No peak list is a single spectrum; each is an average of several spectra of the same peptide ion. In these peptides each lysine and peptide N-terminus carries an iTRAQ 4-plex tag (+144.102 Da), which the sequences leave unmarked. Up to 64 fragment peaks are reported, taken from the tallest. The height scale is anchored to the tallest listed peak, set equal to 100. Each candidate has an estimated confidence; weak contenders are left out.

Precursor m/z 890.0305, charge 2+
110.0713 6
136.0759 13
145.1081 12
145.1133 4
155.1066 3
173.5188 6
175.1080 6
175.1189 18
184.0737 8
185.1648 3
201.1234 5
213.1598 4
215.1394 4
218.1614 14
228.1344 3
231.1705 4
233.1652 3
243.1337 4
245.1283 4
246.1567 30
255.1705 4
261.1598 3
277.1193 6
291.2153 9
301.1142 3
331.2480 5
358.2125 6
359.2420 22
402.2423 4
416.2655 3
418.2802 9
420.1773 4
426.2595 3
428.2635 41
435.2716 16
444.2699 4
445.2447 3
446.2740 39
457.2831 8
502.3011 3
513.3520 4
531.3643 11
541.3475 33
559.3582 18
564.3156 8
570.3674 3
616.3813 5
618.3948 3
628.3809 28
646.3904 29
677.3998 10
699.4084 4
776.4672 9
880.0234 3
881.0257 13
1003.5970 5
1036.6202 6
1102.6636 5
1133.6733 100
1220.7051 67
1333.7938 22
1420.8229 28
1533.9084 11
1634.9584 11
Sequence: TLSLSPFLVIEFLR
Match confidence: very strong, 99%
Alternatives: none close
Elemental formula: C83[13C]3H139N18[15N]O21; Monoisotopic mass: 1778.0464 Da
Annotation:
- y1 +R, 175.1189
- y3 +FL, 435.2716
- y4 +E, 564.3156
- y5 +I, 677.3998
- y6 +V, 776.4672
- y8 +FL, 1036.6202
- y9 +P, 1133.6733
- y10 +S, 1220.7051
- y11 +L, 1333.7938
- y12 +S, 1420.8229
- y13 +L, 1533.9084
- b1 +T, 246.1567
- b2 +L, 359.2420
- b3 +S, 446.2740
- b4 +L, 559.3582
- b5 +S, 646.3904
- b8 +PFL, 1003.5970
- b9 +V, 1102.6636
- b3-H2O, 428.2635
- b4-H2O, 541.3475
- b5-H2O, 628.3809
- a1, 218.1614
- a2, 331.2480
- a3, 418.2802
- a4, 531.3643
- a5, 618.3948
- precursor-H2O^2, 881.0257
- int(LV-CO), 185.1648
- int(LS), 201.1234
- int(LV), 213.1598
- int(IE-CO), 215.1394
- int(FL-CO), 233.1652
- int(IE), 243.1337
- int(PF), 245.1283
- int(FL), 261.1598
- int(EF), 277.1193
- int(PFL), 358.2125
- int(LSPF), 445.2447
- int(PFLV), 457.2831
- int(PFLVI), 570.3674
- int(PFLVIE), 699.4084
- intact tag, 145.1081

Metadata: This sample is of Plasmodium falciparum origin. Which fragmentation method? HCD.